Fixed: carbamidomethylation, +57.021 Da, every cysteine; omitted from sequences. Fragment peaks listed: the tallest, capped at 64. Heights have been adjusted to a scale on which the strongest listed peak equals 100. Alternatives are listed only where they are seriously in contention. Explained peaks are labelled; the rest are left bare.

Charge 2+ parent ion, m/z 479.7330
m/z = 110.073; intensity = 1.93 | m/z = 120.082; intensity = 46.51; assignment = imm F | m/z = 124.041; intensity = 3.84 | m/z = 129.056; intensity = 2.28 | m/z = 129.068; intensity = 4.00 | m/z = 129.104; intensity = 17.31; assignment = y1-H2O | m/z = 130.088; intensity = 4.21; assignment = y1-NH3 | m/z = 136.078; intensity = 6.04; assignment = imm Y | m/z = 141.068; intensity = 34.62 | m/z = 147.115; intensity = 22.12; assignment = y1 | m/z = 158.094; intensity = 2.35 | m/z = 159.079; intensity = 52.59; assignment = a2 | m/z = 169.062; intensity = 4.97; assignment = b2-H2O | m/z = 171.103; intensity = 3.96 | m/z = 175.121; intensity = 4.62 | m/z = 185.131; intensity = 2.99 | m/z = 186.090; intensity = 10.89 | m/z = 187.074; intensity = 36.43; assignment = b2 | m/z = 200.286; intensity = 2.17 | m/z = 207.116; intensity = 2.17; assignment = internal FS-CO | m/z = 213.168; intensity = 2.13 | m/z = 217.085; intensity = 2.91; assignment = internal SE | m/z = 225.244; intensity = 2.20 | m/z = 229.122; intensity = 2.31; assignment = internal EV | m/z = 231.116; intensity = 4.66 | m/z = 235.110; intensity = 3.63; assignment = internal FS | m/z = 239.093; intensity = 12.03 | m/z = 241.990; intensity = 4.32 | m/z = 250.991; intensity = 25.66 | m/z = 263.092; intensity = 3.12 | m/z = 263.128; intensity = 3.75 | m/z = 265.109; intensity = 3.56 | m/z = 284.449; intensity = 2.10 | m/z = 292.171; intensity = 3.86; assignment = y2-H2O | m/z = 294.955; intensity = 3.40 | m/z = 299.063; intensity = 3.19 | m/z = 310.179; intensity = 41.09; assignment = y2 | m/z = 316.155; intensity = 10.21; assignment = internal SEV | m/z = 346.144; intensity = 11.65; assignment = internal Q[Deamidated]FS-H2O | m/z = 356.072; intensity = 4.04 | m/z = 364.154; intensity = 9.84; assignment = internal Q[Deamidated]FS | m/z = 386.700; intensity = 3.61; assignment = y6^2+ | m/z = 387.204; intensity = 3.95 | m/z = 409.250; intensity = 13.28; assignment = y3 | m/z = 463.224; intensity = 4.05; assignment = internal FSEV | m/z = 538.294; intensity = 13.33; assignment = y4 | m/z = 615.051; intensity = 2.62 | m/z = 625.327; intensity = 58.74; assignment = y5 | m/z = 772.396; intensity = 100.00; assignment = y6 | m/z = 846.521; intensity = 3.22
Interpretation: GQ[Deamidated]FSEVYK
Est. probability: 0.99
Other contenders: nothing close
Calculated mass: 957.4444 Da | Error: +7.4 ppm | Backbone bonds with an ion: 6 of 7 | Protein: Serine/threonine-protein kinase Nek6 (NEK6, Q9HC98) | Species: Homo sapiens | Order not shown by the fragments: G1-Q2

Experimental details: Origin (species): Homo sapiens. The protease here was trypsin. Note that fragmentation was by HCD.